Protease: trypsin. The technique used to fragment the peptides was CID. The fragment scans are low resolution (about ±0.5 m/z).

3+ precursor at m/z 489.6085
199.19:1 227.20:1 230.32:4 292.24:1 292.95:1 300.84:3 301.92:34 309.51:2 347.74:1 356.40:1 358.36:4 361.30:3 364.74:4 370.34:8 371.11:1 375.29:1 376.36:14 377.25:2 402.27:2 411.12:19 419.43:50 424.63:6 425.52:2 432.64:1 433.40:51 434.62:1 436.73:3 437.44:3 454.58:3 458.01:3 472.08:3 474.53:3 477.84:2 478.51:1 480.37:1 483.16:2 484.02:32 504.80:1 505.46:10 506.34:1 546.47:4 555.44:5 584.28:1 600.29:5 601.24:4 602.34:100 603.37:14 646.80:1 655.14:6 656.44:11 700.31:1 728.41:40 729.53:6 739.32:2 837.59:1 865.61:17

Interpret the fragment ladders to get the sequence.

Neutral precursor mass: 1465.804 Da, from m/z 489.6085 at charge 3+.

Reading the y ions from the C-terminus, with water plus a proton (19.018) as the start:
y1 376.36: +357.34 = K(+229.16)
y2 505.46: +129.10 = E
y3 602.34: +96.88 = P
Mass difference, last y ion to MH+: 864.47 = a gap that this step does not resolve

The b-ion series, read from the N-terminus, with a start of 1.007 (one proton):
b(n) 600.29: +599.28 = a gap that this step does not resolve
b(n) 728.41: +128.12 = Q
b(n) 865.61: +137.20 = H
From the final b ion to the full peptide (MH+, water subtracted): 583.19 = a gap that this step does not resolve

From these steps alone: [599.28]QHPEK[TMT6plex].

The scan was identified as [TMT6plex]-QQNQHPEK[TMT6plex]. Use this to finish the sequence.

599.28: [TMT6plex]-QQN, 599.323 by calculation
The whole peptide comes to 1465.804 Da, against 1465.804 measured.

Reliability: 99%
Ions assigned:
301.92 → y3++
361.30 → y4-H2O++
370.34 → y4++
376.36 → y1
377.25 → y1 isotope
433.40 → b5++
484.02 → precursor-H2O+++
505.46 → y2
506.34 → y2 isotope
555.44 → y7++
600.29 → b3
602.34 → y3
603.37 → y3 isotope
728.41 → b4
729.53 → b4 isotope
865.61 → b5